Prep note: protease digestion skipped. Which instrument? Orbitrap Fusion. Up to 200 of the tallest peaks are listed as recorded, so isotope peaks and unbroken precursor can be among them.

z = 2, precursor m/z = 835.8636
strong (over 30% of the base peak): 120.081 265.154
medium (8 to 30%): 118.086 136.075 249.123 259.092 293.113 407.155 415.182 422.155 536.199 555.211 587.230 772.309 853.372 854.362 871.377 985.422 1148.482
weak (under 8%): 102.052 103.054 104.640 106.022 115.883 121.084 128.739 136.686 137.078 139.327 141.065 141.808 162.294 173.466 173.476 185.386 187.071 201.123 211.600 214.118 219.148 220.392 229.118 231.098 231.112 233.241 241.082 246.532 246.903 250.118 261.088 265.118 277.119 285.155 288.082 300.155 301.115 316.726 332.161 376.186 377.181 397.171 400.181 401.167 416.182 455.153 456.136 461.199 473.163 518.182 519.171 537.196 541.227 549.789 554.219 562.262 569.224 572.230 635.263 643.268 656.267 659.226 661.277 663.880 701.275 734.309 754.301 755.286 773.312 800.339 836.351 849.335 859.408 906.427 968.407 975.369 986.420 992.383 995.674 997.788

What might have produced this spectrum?
ADIDGDGQVNYEEFV (confidence 0.99)

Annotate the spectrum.
y1 118.09; immonium F 120.08; immonium F isotope 121.08; immonium Y 136.08; immonium Y isotope 137.08; b2 187.07; internal DI-CO 201.12; internal VN 214.12; internal DI 229.12; internal EE-CO 231.10; internal EE-H2O 241.08; internal EF-CO 249.12; internal EE 259.09; internal YE-CO 265.12; y2 265.15; internal EF 277.12; internal GQV 285.16; internal DGD 288.08; internal YE 293.11; b3 300.16; internal DGQ 301.12; y3-H2O 376.19; internal VNY 377.18; b4-H2O 397.17; internal DGQV 400.18; internal DIDG 401.17; internal NYE 407.16; b4 415.18; b4 isotope 416.18; internal YEE 422.16; internal NYEE 536.20; b6-H2O 569.22; b6 587.23; b8-H2O 754.30; b8-NH3 755.29; b8 772.31; b8 isotope 773.31; y6 800.34; b9-H2O 853.37; b9 871.38; b10 985.42; b10 isotope 986.42; b11 1148.48